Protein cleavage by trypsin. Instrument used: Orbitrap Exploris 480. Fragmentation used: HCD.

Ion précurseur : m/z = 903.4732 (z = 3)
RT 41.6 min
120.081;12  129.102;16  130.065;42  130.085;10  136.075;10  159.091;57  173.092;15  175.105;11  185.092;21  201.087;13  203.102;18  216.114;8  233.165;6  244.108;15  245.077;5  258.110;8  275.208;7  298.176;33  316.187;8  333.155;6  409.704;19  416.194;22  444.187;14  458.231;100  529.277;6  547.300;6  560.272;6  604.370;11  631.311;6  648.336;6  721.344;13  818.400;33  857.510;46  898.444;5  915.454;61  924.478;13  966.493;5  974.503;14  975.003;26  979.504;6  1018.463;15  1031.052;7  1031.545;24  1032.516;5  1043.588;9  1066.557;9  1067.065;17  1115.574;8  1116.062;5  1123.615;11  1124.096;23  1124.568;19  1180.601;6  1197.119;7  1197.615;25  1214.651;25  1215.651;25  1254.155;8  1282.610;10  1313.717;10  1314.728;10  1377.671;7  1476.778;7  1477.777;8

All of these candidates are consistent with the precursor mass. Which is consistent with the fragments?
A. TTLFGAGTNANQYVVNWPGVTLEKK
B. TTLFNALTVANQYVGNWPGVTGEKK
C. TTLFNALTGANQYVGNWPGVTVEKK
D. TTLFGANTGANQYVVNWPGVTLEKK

TTLFNALTGANQYVGNWPGVTVEKK, option C. Counting the matched b and y ions gives 6 for A, 9 for B, 14 for C and 4 for D.

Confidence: firm
Explained peaks: 120.08 -> Imm-F, 129.10 -> y1-H2O, 130.09 -> y1-NH3, 136.08 -> Imm-Y, 159.09 -> Imm-W, 175.11 -> a2, 185.09 -> b2-H2O, 203.10 -> b2, 275.21 -> y2, 298.18 -> b3-H2O, 316.19 -> b3, 333.16 -> int. FNA, 560.27 -> b5-NH3, 604.37 -> y5, 631.31 -> b6-NH3, 648.34 -> b6, 857.51 -> y8, 915.45 -> y17-NH3++, 974.50 -> y18++, 975.00 -> y18++ M+1, 1031.05 -> y19++, 1043.59 -> y9, 1066.56 -> y20++, 1067.07 -> y20++ M+1, 1197.12 -> y22++, 1197.62 -> y11-NH3, 1214.65 -> y11, 1215.65 -> y11 M+1, 1313.72 -> y12, 1314.73 -> y12 M+1, 1377.67 -> b13-H2O, 1476.78 -> y13, 1477.78 -> y13 M+1